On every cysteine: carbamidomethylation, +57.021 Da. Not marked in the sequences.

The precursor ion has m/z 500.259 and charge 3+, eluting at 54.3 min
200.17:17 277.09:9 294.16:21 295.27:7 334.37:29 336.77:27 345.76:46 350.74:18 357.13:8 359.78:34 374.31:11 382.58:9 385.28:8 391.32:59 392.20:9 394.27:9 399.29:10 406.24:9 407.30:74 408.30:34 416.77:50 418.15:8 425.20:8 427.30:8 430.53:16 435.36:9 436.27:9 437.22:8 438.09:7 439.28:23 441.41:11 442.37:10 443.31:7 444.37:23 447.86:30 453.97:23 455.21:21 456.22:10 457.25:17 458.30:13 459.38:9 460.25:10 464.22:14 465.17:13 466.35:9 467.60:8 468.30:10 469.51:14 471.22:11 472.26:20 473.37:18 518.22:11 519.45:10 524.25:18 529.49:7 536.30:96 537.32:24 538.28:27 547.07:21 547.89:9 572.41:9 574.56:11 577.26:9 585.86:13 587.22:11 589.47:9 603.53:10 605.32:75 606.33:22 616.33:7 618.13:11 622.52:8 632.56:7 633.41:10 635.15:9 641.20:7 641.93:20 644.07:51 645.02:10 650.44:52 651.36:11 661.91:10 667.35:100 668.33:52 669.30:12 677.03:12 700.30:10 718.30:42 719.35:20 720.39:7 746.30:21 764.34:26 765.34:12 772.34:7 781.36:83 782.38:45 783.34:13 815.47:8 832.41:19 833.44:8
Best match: AKFEELNMELFK (firm, 99%)
Mods: none
Chemical formula: C69H107N15O20S
Calculated mass: 1497.7538 Da
Share of listed intensity explained: 48%
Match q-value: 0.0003
Species: Trypanosoma cruzi
Identified fragments:
| m/z | ion |
|---|---|
| 667.35 | y5 |
| 536.30 | y4 |
| 781.36 | y6 |
| 605.32 | b5 |
| 407.30 | y3 |
| 391.32 | y6(2+) |
| 650.44 | y10(2+) |
| 668.33 | y5 isotope |
| 416.77 | b7(2+) |
| 782.38 | y6 isotope |
| 718.30 | b6 |
| 359.78 | b6(2+) |
| 447.86 | y7(2+) |
| 537.32 | y4 isotope |
| 606.33 | b5 isotope |
| 294.16 | y2 |
| 719.35 | b6 isotope |
| 832.41 | b7 |
| 200.17 | b2 |
| 677.03 | b11(2+) |
| 603.53 | b10(2+) |
| 577.26 | a5 or y9(2+) |
| 833.44 | b7 isotope |
| 815.47 | b7-NH3 |

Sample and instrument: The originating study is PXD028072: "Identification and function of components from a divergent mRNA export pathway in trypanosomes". The analysed material came from Trypanosoma cruzi Dm28c. The sample: strain: Dm28c; treatment: pull-down bait TcSub2. The digest was prepared with trypsin. Acquired on LTQ Orbitrap XL ETD. The fragment scans are low resolution (about ±0.5 m/z).